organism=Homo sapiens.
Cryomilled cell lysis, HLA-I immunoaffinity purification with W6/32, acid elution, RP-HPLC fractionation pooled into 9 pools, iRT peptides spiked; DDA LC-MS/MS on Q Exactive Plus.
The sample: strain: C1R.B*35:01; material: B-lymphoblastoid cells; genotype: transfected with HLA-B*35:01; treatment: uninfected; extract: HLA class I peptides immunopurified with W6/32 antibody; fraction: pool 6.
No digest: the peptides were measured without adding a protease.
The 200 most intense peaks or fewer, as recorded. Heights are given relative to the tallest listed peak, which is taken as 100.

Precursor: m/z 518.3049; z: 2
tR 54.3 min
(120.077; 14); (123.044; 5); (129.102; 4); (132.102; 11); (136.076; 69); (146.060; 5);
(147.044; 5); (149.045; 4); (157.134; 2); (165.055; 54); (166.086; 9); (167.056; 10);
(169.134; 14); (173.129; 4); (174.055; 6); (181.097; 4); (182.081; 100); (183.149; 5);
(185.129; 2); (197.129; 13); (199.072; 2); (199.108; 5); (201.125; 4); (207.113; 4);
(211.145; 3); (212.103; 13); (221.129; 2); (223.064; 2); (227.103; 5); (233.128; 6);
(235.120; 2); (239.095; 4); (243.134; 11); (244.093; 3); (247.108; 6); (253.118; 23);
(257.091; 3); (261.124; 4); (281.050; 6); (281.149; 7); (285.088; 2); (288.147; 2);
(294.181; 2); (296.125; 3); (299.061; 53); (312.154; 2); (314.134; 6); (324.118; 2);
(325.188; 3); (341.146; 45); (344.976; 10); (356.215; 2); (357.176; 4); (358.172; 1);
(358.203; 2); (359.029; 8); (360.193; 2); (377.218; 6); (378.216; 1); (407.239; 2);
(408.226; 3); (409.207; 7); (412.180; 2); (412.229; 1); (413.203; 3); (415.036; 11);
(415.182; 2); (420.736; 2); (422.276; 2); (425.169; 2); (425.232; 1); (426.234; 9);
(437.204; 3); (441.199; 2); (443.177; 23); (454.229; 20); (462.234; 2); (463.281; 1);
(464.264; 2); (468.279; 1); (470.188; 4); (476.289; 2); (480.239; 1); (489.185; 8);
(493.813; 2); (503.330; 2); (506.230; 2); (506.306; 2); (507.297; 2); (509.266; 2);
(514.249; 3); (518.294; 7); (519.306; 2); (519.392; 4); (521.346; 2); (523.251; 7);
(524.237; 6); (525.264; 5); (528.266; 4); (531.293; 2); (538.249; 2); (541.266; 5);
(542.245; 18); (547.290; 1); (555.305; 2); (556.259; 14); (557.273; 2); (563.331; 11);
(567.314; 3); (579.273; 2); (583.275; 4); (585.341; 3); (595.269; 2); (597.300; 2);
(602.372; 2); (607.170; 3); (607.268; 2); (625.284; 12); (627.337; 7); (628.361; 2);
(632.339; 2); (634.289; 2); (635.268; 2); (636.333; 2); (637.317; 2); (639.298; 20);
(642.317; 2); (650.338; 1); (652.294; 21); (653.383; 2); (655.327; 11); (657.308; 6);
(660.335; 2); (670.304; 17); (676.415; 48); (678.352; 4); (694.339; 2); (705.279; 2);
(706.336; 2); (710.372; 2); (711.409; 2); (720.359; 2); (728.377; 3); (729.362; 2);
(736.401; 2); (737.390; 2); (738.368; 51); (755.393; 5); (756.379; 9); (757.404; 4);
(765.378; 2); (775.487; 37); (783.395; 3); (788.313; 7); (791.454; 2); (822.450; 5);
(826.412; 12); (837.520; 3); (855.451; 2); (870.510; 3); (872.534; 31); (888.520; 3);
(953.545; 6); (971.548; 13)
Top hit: YPVLFQRI (about even, 60%); alternatively YPVLVRAAF (less likely, 10%); alternatively anything else (less likely, 30%)
Peak identities (first sequence):
* 132.102 = y1
* 136.076 = imm. Y
* 233.128 = a2
* 261.124 = b2
* 360.193 = b3
* 563.331 = y4
* 676.415 = y5
* 775.487 = y6
* 872.534 = y7